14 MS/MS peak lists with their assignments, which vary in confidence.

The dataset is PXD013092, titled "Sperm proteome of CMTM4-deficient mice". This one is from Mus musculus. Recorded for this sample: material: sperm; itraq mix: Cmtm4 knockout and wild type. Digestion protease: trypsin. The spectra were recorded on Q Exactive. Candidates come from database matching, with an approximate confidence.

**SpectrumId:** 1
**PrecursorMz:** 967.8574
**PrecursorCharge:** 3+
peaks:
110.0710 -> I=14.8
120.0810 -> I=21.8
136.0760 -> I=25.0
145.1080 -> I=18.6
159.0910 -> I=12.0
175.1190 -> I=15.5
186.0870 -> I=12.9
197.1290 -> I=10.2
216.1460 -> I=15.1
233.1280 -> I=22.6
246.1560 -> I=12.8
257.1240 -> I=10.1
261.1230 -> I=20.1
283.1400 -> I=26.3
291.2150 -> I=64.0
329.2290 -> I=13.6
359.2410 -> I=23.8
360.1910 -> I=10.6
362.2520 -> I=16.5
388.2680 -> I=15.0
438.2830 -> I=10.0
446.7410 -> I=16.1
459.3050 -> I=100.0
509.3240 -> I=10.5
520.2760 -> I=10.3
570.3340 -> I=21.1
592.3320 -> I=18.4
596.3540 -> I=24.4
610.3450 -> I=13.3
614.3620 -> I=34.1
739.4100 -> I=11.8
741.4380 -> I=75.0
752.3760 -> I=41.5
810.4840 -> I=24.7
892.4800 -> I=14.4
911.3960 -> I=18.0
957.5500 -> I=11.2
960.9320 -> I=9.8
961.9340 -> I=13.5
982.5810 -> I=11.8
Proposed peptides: {"(itraq4)-TLPGTPVFSYGDELGLQGALPGQPAK(itraq4)": "90%"}
PTMs: an iTRAQ 4-plex tag on the N-terminus and an iTRAQ 4-plex tag on K26
Calculated mass: 2900.5527 Da
Share of listed intensity explained: 64%
Bonds covered: 10 of 25
Protein match: Amino acid transporter heavy chain SLC3A2 (Slc3a2, P10852)
Position in protein: 353-378
Order taken from the database: P3-T5, P6-V7, S9-Q17, G18-L20, P21-Q23
Matched peaks:
- 291.2150: y1+ +K(itraq4)
- 362.2520: y2+ +A
- 459.3050: y3+ +P
- 741.4380: y6+ +PGQ
- 982.5810: y9+ +GAL
- 246.1560: b1+ +(itraq4)-T
- 359.2410: b2+ +L
- 614.3620: b5+ +PGT
- 810.4840: b7+ +PV
- 957.5500: b8+ +F
- 570.3340: y4-NH3+
- 438.2830: b3-H2O+
- 596.3540: b5-H2O+
- 186.0870: int(QG)
- 197.1290: int(PV)
- 257.1240: int(QGA)
- 283.1400: int(PGQ)
- 120.0810: imm. F
- 136.0760: imm. Y
- 145.1080: cleaved tag

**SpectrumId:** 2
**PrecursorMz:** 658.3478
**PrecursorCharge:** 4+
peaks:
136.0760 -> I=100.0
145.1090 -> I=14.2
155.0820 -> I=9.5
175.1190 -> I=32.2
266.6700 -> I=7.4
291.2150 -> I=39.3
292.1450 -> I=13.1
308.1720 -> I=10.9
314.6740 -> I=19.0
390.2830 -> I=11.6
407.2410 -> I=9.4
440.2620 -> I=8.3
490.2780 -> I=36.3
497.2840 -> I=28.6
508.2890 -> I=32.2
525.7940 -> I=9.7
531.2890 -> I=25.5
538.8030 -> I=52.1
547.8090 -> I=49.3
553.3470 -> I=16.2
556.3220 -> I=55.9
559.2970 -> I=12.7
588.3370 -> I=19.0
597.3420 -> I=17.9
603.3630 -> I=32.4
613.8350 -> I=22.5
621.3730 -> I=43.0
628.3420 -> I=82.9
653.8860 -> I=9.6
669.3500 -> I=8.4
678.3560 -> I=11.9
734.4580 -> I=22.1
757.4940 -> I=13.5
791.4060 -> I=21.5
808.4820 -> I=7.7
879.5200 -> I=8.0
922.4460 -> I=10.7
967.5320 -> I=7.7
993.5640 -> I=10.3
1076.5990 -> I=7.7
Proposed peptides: {"(itraq4)-YVTLIYTNYEN(deam)GK(itraq4)NDYVK(itraq4)": "95%"}
PTMs: an iTRAQ 4-plex tag on the N-terminus, deamidation on N11, an iTRAQ 4-plex tag on K13 and an iTRAQ 4-plex tag on K18
Calculated mass: 2629.3641 Da
Share of listed intensity explained: 56%
Bonds covered: 11 of 17
Protein match: Glutathione S-transferase P 1 (Gstp1, P19157)
Position in protein: 104-121
Order taken from the database: Y6-Y9, G12-D15
Matched peaks:
- 291.2150: y1+ +K(itraq4)
- 390.2830: y2+ +V
- 553.3470: y3+ +Y
- 556.3220: y7++
- 613.8350: y8++ +N(deam)
- 678.3560: y9++ +E
- 308.1720: b1+ +(itraq4)-Y
- 407.2410: b2+ +V
- 508.2890: b3+ +T
- 621.3730: b4+ +L
- 734.4580: b5+ +I
- 547.8090: y7-NH3++
- 669.3500: y9-H2O++
- 490.2780: b3-H2O+
- 603.3630: b4-H2O+
- 559.2970: int(N(deam)GK(itraq4)N)
- 136.0760: imm. Y
- 145.1090: cleaved tag

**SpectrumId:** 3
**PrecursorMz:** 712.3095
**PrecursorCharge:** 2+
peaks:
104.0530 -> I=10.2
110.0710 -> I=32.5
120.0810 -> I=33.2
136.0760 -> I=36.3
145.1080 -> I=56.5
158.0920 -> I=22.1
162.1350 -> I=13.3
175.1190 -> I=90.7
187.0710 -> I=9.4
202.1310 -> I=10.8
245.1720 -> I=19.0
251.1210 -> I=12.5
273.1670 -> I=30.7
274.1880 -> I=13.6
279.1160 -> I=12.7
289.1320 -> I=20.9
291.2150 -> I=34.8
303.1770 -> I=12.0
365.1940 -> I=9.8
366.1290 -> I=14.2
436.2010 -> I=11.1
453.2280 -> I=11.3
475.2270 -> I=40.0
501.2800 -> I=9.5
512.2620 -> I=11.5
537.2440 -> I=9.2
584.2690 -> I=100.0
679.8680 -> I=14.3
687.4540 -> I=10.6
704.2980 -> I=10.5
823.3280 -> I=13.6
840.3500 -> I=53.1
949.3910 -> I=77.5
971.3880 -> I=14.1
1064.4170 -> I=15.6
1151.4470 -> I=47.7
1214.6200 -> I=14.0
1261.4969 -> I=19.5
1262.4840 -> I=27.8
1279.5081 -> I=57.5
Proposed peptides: {"(itraq4)-QSN(deam)SYDMFMR": "99%"}
PTMs: an iTRAQ 4-plex tag on the N-terminus and deamidation on N3
Calculated mass: 1422.6030 Da
Share of listed intensity explained: 70%
Bonds covered: 6 of 9
Protein match: Aspartate--tRNA ligase, cytoplasmic (Dars1, Q922B2)
Position in protein: 412-421
Order taken from the database: S4-D6, F8-M9
Matched peaks:
- 175.1190: y1+ +R
- 453.2280: y3+ +FM
- 584.2690: y4+ +M
- 949.3910: y7+ +SYD
- 1064.4170: y8+ +N(deam)
- 1151.4470: y9+ +S
- 273.1670: b1+ +(itraq4)-Q
- 475.2270: b3+ +SN(deam)
- 840.3500: b6+ +SYD
- 971.3880: b7+ +M
- 158.0920: y1-NH3+
- 289.1320: y2-NH3+
- 436.2010: y3-NH3+
- 823.3280: b6-NH3+
- 245.1720: a1+
- 251.1210: int(MF-CO)
- 279.1160: int(MF)
- 366.1290: int(N(deam)SY)
- 104.0530: imm. M
- 120.0810: imm. F
- 136.0760: imm. Y
- 145.1080: cleaved tag

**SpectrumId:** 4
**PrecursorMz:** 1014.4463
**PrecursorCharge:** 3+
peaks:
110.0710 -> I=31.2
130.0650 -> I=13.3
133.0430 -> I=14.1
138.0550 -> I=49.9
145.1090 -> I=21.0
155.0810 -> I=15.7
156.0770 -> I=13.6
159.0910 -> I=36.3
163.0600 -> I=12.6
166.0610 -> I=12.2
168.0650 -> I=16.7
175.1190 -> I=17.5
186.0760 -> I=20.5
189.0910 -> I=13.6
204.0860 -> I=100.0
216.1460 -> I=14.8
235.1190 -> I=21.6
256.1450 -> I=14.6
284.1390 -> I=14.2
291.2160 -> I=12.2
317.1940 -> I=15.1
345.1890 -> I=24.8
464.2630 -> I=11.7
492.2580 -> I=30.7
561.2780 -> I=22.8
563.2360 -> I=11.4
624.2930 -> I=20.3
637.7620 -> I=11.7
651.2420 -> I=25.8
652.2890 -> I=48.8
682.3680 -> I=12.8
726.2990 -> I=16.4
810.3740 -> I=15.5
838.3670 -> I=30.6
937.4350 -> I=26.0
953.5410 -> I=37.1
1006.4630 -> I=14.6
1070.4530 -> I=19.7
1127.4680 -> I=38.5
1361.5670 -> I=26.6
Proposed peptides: {"(itraq4)-AEFC(cam)WVC(cam)LGPWEPHGSAWYNC(cam)NR isolated at M+1": "99%"}
PTMs: an iTRAQ 4-plex tag on the N-terminus, carbamidomethylation on C4, carbamidomethylation on C7 and carbamidomethylation on C21
Calculated mass: 3039.3125 Da
Share of listed intensity explained: 55%
Bonds covered: 11 of 22
Protein match: E3 ubiquitin-protein ligase ARIH1 (Arih1, Q9Z1K5)
Position in protein: 367-389
Order taken from the database: C7-H14, S16-W18, N20-N22
Matched peaks:
- 175.1190: y1+ +R
- 563.2360: y4+ +NC(cam)N
- 726.2990: y5+ +Y
- 1070.4530: y8+ +SAW
- 1127.4680: y9+ +G
- 216.1460: b1+ +(itraq4)-A
- 345.1890: b2+ +E
- 492.2580: b3+ +F
- 652.2890: b4+ +C(cam)
- 838.3670: b5+ +W
- 937.4350: b6+ +V
- 317.1940: a2+
- 464.2630: a3+
- 624.2930: a4+
- 810.3740: a5+
- 155.0810: int(GP)
- 235.1190: int(PH)
- 256.1450: int(PW-CO)
- 284.1390: int(PW)
- 110.0710: imm. H
- 133.0430: imm. C(cam)
- 159.0910: imm. W
- 145.1090: cleaved tag

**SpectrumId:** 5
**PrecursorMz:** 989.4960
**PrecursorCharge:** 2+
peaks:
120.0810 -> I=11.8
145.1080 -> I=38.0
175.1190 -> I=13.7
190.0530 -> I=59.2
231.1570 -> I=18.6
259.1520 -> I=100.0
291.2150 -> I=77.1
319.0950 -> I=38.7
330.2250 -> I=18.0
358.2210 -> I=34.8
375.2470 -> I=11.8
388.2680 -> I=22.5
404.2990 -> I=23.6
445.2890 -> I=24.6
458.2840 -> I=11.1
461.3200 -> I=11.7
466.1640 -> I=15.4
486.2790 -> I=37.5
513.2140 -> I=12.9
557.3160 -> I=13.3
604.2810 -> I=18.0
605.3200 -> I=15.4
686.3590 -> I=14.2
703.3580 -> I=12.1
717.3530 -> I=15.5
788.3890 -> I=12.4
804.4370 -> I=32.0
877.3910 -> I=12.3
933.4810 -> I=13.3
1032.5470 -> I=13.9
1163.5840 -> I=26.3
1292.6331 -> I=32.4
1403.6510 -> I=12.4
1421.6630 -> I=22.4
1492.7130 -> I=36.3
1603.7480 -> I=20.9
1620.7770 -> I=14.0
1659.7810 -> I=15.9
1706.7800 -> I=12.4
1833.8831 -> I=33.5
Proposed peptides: {"(itraq4)-NVQAEEMVEFSSGLK(itraq4) and a sodium ion in place of a proton (+21.982 Da), position not fixed by the fragments": "90%"}
Protein match: ATP synthase F(1) complex subunit alpha, mitochondrial (Atp5f1a, Q03265)
Position in protein: 89-103
Matched peaks:
- 291.2150: y1+ +K(itraq4)
- 404.2990: y2+ +L
- 461.3200: y3+ +G
- 933.4810: y7+
- 1032.5470: y8+ +V
- 1163.5840: y9+ +M
- 1292.6331: y10+ +E
- 1421.6630: y11+ +E
- 1492.7130: y12+ +A
- 1620.7770: y13+ +Q
- 259.1520: b1+ +(itraq4)-N
- 358.2210: b2+ +V
- 486.2790: b3+ +Q
- 557.3160: b4+ +A
- 686.3590: b5+ +E
- 1403.6510: y11-H2O+
- 1603.7480: y13-NH3+
- 231.1570: a1+
- 330.2250: a2+
- 458.2840: a3+
- 120.0810: imm. F
- 145.1080: cleaved tag

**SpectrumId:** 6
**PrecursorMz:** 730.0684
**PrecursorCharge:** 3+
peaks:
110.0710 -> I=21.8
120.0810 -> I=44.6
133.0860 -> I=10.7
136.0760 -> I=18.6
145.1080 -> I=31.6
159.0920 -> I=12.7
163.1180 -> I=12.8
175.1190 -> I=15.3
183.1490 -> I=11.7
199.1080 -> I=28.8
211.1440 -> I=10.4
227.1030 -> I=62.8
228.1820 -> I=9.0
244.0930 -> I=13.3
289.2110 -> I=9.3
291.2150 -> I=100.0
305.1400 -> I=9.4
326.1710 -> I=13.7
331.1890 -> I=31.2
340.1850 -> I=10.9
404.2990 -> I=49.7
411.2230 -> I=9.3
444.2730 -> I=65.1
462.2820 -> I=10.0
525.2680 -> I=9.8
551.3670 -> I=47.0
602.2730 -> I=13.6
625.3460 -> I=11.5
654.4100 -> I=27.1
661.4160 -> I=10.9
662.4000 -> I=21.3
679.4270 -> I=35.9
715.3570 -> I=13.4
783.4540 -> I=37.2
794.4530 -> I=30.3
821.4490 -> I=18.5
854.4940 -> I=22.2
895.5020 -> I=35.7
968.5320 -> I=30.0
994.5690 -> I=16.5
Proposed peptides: {"(itraq4)-WLPLEANPEVTN(deam)QFLK(itraq4)": "99%"}
PTMs: an iTRAQ 4-plex tag on the N-terminus, deamidation on N12 and an iTRAQ 4-plex tag on K16
Calculated mass: 2187.1819 Da
Share of listed intensity explained: 82%
Bonds covered: 13 of 15
Order taken from the database: P3-L4, P8-E9
Matched peaks:
- 291.2150: y1+ +K(itraq4)
- 404.2990: y2+ +L
- 551.3670: y3+ +F
- 679.4270: y4+ +Q
- 794.4530: y5+ +N(deam)
- 895.5020: y6+ +T
- 994.5690: y7+ +V
- 331.1890: b1+ +(itraq4)-W
- 444.2730: b2+ +L
- 654.4100: b4+ +PL
- 783.4540: b5+ +E
- 854.4940: b6+ +A
- 968.5320: b7+ +N
- 661.4160: y4-H2O+
- 662.4000: y4-NH3+
- 183.1490: int(LP-CO)
- 199.1080: int(PE-CO)
- 211.1440: int(LP)
- 227.1030: int(PE)
- 244.0930: int(N(deam)Q)
- 326.1710: int(PEV)
- 340.1850: int(PLE)
- 411.2230: int(PLEA)
- 525.2680: int(PLEAN)
- 120.0810: imm. F
- 159.0920: imm. W
- 145.1080: cleaved tag

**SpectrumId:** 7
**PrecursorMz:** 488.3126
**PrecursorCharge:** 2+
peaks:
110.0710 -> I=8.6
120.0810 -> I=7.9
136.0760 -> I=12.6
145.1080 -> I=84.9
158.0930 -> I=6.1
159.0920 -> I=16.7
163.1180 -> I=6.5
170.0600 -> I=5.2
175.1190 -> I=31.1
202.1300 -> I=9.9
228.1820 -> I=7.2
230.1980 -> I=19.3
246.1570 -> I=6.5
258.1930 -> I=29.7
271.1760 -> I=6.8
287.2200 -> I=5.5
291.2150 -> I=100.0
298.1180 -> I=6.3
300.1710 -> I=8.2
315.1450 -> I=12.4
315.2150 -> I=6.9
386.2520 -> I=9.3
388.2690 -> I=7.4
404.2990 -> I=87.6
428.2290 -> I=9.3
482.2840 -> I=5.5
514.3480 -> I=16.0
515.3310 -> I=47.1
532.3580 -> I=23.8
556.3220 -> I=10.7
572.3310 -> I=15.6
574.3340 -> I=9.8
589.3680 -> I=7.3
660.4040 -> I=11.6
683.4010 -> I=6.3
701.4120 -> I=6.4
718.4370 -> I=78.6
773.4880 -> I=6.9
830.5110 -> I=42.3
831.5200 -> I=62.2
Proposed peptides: {"(itraq4)-GLASTLLR isolated at M+1": "99%"}
PTMs: an iTRAQ 4-plex tag on the N-terminus
Calculated mass: 973.6042 Da
Share of listed intensity explained: 24%
Bonds covered: 5 of 7
Protein match: Mitochondrial basic amino acids transporter (Slc25a29, Q8BL03)
Position in protein: 250-257
Order taken from the database: S4-T5
Matched peaks:
- 175.1190: y1+ +R
- 589.3680: y5+
- 660.4040: y6+ +A
- 773.4880: y7+ +L
- 202.1300: b1+ +(itraq4)-G
- 315.2150: b2+ +L
- 386.2520: b3+ +A
- 574.3340: b5+ +ST
- 158.0930: y1-NH3+
- 271.1760: y2-NH3+
- 556.3220: b5-H2O+
- 287.2200: a2+
- 145.1080: cleaved tag

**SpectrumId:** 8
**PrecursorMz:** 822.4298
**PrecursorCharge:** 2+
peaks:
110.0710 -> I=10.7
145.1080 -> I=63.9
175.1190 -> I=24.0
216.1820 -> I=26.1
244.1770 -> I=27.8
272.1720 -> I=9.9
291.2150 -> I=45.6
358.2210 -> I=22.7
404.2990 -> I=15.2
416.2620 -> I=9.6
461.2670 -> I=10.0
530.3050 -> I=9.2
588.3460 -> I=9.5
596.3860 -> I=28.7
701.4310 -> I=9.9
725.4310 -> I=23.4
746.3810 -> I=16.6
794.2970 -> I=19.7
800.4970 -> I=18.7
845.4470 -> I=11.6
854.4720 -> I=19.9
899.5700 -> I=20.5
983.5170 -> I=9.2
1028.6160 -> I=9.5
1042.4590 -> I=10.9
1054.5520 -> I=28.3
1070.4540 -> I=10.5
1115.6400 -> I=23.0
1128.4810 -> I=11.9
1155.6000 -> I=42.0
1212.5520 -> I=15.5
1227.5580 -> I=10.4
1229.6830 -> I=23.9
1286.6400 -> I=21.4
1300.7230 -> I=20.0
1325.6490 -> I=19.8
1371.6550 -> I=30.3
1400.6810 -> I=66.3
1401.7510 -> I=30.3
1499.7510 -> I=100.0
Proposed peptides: {"(itraq4)-VNMTAEEEGLLK(itraq4) + a sodium ion in place of a proton (+21.982 Da) (site open)": "90%"}
Protein match: L-lactate dehydrogenase C chain (Ldhc, P00342)
Position in protein: 306-317
Matched peaks:
- 291.2150: y1+ +K(itraq4)
- 404.2990: y2+ +L
- 854.4720: y6+
- 983.5170: y7+ +E
- 1054.5520: y8+ +A
- 1155.6000: y9+ +T
- 1286.6400: y10+ +M
- 1400.6810: y11+ +N
- 244.1770: b1+ +(itraq4)-V
- 358.2210: b2+ +N
- 1070.4540: b8+
- 216.1820: a1+
- 461.2670: a3+
- 1042.4590: a8+
- 145.1080: cleaved tag

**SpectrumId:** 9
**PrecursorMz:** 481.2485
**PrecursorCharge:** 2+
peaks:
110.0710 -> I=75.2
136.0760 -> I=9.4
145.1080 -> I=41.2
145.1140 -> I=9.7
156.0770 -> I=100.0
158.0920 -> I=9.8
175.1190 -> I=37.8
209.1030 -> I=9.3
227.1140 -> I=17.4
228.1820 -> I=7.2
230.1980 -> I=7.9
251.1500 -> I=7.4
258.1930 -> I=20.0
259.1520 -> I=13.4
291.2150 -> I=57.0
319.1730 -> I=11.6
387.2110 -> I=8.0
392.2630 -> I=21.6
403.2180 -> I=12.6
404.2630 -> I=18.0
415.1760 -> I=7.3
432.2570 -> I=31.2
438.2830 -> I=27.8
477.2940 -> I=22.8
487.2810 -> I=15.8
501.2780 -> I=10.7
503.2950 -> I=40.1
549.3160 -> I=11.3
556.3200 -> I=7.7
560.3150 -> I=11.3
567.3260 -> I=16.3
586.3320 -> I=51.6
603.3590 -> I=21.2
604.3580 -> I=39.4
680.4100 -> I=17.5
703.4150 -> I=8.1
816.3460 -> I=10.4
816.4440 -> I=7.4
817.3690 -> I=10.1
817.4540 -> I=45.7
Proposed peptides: {"(itraq4)-SSLATMAH": "98%"}
PTMs: an iTRAQ 4-plex tag on the N-terminus
Calculated mass: 960.4821 Da
Share of listed intensity explained: 44%
Bonds covered: 5 of 7
Protein match: 2-oxoglutarate dehydrogenase complex component E1 (Ogdh, Q60597)
Position in protein: 102-109
Order taken from the database: S1-S2, T5-M6
Matched peaks:
- 156.0770: y1+ +H
- 227.1140: y2+ +A
- 319.1730: b2+ +(itraq4)-SS
- 432.2570: b3+ +L
- 503.2950: b4+ +A
- 209.1030: y2-H2O+
- 586.3320: b5-H2O+
- 404.2630: a3+
- 110.0710: imm. H
- 145.1080: cleaved tag

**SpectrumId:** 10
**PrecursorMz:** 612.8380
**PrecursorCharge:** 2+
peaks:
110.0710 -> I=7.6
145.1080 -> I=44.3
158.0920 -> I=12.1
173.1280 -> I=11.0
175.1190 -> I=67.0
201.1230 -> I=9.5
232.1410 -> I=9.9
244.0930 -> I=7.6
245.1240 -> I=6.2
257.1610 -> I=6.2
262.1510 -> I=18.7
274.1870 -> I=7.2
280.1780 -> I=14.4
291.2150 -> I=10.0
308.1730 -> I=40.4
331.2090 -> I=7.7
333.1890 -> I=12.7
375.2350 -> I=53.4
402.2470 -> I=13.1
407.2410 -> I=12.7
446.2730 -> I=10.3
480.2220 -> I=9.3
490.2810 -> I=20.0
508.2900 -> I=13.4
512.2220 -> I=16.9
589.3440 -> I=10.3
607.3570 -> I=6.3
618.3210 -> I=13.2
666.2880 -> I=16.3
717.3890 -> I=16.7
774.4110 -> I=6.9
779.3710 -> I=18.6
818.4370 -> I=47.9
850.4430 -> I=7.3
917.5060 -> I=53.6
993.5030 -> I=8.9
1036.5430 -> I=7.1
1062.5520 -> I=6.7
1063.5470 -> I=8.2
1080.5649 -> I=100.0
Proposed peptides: {"(itraq4)-YVTVQN(deam)TVR": "99%"}
PTMs: an iTRAQ 4-plex tag on the N-terminus and deamidation on N6
Calculated mass: 1223.6632 Da
Share of listed intensity explained: 62%
Bonds covered: 7 of 8
Order taken from the database: Q5-N6
Matched peaks:
- 175.1190: y1+ +R
- 274.1870: y2+ +V
- 375.2350: y3+ +T
- 618.3210: y5+ +QN(deam)
- 717.3890: y6+ +V
- 818.4370: y7+ +T
- 917.5060: y8+ +V
- 308.1730: b1+ +(itraq4)-Y
- 407.2410: b2+ +V
- 508.2900: b3+ +T
- 607.3570: b4+ +V
- 850.4430: b6+ +QN(deam)
- 158.0920: y1-NH3+
- 257.1610: y2-NH3+
- 490.2810: b3-H2O+
- 589.3440: b4-H2O+
- 280.1780: a1+
- 173.1280: int(VT-CO)
- 201.1230: int(VT)
- 244.0930: int(QN(deam))
- 145.1080: cleaved tag

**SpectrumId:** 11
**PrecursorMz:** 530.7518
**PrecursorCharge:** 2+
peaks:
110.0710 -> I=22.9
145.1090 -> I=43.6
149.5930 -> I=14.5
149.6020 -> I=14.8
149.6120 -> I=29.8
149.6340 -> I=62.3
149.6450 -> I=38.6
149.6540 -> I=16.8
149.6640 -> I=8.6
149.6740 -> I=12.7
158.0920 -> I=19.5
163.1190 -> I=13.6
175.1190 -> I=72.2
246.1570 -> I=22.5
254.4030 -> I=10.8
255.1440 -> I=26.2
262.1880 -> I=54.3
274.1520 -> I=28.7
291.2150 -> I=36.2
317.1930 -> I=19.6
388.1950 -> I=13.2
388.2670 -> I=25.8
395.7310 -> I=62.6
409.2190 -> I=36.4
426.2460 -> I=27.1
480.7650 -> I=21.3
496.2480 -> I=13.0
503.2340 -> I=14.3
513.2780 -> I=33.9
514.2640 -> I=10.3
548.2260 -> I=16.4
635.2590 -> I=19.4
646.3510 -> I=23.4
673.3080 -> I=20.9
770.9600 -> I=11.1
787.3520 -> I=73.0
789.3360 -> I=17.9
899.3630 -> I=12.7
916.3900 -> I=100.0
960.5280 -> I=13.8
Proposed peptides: {"(itraq4)-ENC(cam)SPGPR": "99%"}
PTMs: an iTRAQ 4-plex tag on the N-terminus and carbamidomethylation on C3
Calculated mass: 1059.4889 Da
Share of listed intensity explained: 43%
Bonds covered: 6 of 7
Protein match: Ciliary microtubule associated protein 1A (Cimap1a, Q920N1)
Position in protein: 62-69
Order taken from the database: P5-G6
Matched peaks:
- 175.1190: y1+ +R
- 426.2460: y4+ +PGP
- 513.2780: y5+ +S
- 673.3080: y6+ +C(cam)
- 787.3520: y7+ +N
- 274.1520: b1+ +(itraq4)-E
- 388.1950: b2+ +N
- 548.2260: b3+ +C(cam)
- 635.2590: b4+ +S
- 789.3360: b6+ +PG
- 158.0920: y1-NH3+
- 255.1440: y2-NH3+
- 409.2190: y4-NH3+
- 496.2480: y5-NH3+
- 246.1570: a1+
- 145.1090: cleaved tag

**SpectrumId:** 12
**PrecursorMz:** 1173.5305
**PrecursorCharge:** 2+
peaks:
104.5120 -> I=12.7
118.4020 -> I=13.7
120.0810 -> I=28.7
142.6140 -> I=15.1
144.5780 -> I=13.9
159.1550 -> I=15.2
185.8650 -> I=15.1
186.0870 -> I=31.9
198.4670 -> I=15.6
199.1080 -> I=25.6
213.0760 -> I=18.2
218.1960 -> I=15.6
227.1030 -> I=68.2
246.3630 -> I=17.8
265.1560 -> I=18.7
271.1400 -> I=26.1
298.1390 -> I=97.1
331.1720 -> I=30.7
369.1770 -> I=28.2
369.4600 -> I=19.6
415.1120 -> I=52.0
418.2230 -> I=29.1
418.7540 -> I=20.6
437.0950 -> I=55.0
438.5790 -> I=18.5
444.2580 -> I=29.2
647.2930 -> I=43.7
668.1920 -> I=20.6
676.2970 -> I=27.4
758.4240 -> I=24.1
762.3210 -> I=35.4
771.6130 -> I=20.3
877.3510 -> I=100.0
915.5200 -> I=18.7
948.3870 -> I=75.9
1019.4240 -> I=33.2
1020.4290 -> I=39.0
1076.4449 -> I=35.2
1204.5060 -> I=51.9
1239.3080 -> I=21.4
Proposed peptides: {"(itraq4)-LC(cam)GGDDDAAGQFFPEAAQVAY": "90%"}
PTMs: an iTRAQ 4-plex tag on the N-terminus and carbamidomethylation on C2
Calculated mass: 2345.0392 Da
Share of listed intensity explained: 49%
Bonds covered: 8 of 20
Order taken from the database: L1-C2, G3-D5, F12-Y21
Matched peaks:
- 418.2230: b2+ +(itraq4)-LC(cam)
- 647.2930: b5+ +GGD
- 762.3210: b6+ +D
- 877.3510: b7+ +D
- 948.3870: b8+ +A
- 1019.4240: b9+ +A
- 1076.4449: b10+ +G
- 1204.5060: b11+ +Q
- 271.1400: int(AAQ)
- 298.1390: int(PEA)
- 369.1770: int(PEAA)
- 120.0810: imm. F
- 1020.4290: b9+ iso1

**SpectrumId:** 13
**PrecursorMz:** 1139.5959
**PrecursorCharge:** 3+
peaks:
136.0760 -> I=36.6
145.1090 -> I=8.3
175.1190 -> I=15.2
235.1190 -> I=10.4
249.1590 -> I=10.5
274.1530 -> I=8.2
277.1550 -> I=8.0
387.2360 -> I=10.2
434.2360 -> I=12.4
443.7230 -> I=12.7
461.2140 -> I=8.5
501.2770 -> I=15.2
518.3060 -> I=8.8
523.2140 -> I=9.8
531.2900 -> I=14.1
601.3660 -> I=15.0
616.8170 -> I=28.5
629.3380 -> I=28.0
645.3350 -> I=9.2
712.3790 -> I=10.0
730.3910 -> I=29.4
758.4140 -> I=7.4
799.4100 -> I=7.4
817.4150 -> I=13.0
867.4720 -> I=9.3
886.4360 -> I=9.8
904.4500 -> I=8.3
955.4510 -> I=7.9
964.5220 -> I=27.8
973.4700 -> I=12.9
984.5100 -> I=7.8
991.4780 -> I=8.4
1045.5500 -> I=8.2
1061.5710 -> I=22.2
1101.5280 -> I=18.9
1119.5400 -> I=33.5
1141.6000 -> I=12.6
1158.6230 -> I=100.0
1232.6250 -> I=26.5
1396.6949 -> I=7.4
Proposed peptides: {"(itraq4)-ELNQTSSSQLYLLSSYNALPPPHEALLER isolated at M+2": "98%"}
PTMs: an iTRAQ 4-plex tag on the N-terminus
Calculated mass: 3413.7589 Da
Share of listed intensity explained: 85%
Bonds covered: 16 of 28
Protein match: Threonine synthase-like 1 (Thnsl1, Q8BH55)
Position in protein: 683-711
Order taken from the database: Y11-L19, H23-E24, A25-E28
Matched peaks:
- 175.1190: y1+ +R
- 601.3660: y5+
- 867.4720: y7+ +HE
- 434.2360: y7++
- 964.5220: y8+ +P
- 1061.5710: y9+ +P
- 531.2900: y9++
- 1158.6230: y10+ +P
- 274.1530: b1+ +(itraq4)-E
- 387.2360: b2+ +L
- 501.2770: b3+ +N
- 629.3380: b4+ +Q
- 730.3910: b5+ +T
- 817.4150: b6+ +S
- 904.4500: b7+ +S
- 991.4780: b8+ +S
- 1119.5400: b9+ +Q
- 1232.6250: b10+ +L
- 1141.6000: y10-NH3+
- 712.3790: b5-H2O+
- 799.4100: b6-H2O+
- 886.4360: b7-H2O+
- 973.4700: b8-H2O+
- 1101.5280: b9-H2O+
- 235.1190: int(PH)
- 249.1590: int(LY-CO)
- 277.1550: int(LY)
- 461.2140: int(PPHE)
- 645.3350: int(PPHEAL)
- 136.0760: imm. Y
- 145.1090: cleaved tag

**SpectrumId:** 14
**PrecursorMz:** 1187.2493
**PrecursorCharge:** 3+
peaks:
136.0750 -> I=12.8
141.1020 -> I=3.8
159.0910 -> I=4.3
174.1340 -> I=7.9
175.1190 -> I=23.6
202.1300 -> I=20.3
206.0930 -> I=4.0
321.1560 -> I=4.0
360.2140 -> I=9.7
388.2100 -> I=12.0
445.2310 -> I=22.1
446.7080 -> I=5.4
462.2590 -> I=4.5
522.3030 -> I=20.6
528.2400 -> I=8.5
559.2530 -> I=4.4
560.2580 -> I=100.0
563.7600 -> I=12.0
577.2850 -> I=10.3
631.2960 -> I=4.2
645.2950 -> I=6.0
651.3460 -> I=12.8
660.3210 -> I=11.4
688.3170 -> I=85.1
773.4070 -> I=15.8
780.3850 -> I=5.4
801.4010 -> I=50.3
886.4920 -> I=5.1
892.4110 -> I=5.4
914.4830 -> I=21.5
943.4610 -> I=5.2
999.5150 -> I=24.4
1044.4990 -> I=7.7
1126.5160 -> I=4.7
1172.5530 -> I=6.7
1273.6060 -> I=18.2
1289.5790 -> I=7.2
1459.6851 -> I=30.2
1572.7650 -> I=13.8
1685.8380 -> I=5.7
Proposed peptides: {"(itraq4)-FTTTC(cam)HYAYPASLALYLAQQDPYWLHQR isolated at M+1": "55%"}
Matched peaks:
- 175.1190: y1+ +R
- 999.5150: y7+
- 892.4110: b6+
- 446.7080: b6++
- 528.2400: b7++ +Y
- 1126.5160: b8+ +A
- 563.7600: b8++
- 1289.5790: b9+ +Y
- 645.2950: b9++
- 136.0750: imm. Y
- 159.0910: imm. W